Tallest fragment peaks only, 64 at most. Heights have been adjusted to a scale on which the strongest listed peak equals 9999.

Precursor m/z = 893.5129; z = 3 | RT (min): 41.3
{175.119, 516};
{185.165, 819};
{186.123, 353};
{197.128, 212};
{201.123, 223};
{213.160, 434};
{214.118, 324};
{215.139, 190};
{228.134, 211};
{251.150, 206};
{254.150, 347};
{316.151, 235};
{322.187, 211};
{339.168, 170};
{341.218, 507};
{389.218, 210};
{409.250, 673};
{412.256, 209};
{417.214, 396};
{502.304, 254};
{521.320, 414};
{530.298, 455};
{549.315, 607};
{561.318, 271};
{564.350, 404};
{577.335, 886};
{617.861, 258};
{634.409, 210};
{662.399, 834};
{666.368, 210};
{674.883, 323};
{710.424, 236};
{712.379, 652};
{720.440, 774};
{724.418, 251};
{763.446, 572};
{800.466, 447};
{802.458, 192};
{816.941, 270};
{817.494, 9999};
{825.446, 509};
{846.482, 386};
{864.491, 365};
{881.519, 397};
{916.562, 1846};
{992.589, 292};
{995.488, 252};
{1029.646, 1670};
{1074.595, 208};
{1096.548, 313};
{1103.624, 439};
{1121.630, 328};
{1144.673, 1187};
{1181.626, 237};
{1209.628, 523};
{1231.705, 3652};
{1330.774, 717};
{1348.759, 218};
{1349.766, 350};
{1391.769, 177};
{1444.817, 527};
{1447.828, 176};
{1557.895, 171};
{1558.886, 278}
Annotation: 175.119 -> y1, 564.350 -> y4, 720.440 -> y6, 817.494 -> y7, 409.250 -> y7 2+, 916.562 -> y8, 1029.646 -> y9, 1144.673 -> y10, 1231.705 -> y11, 1330.774 -> y12, 1444.817 -> y13, 1557.895 -> y14, 213.160 -> b2, 341.218 -> b3, 412.256 -> b4, 549.315 -> b5, 662.399 -> b6, 763.446 -> b7, 864.491 -> b8, 992.589 -> b9, 1121.630 -> b10, 561.318 -> b10 2+, 617.861 -> b11 2+, 1348.759 -> b12, 674.883 -> b12 2+, 1447.828 -> b13, 724.418 -> b13 2+, 825.446 -> b15 2+, 800.466 -> y7-NH3, 846.482 -> b8-H2O, 1103.624 -> b10-H2O, 666.368 -> b12-NH3 2+, 816.941 -> b15-NH3 2+, 185.165 -> a2, 521.320 -> a5, 186.123 -> internal NV-CO, 197.128 -> internal VP, 214.118 -> internal NV, 215.139 -> internal LT, 228.134 -> internal LN, 251.150 -> internal HL, 254.150 -> internal VPG, 316.151 -> internal SDL, 322.187 -> internal AHL, 417.214 -> internal PGVY, 530.298 -> internal PGVYI, 1349.766 -> b12 iso1, 1558.886 -> y14 iso1
Plausible peptides:
* VLQAHLTTKELNVSDLVPGVYIIR - secure, 99%
PTMs: none | Formula: C122H204N32O35 | Calculated mass: 2677.5167 Da | Bond coverage: 19 of 23 | From protein: Secretion system C-terminal sorting domain-containing protein (Fjoh_0547, A5FMH8) | Stretches of unproven order: V1-L2, G19-V20, Y21-I23

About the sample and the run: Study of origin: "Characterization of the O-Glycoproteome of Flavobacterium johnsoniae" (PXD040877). This one is from Flavobacterium johnsoniae UW101. Conditions of this sample: strain: UW101; extract: SDS-PAGE gel bands, trypsin digest. Digestion: trypsin. Instrument used: Orbitrap Fusion Lumos.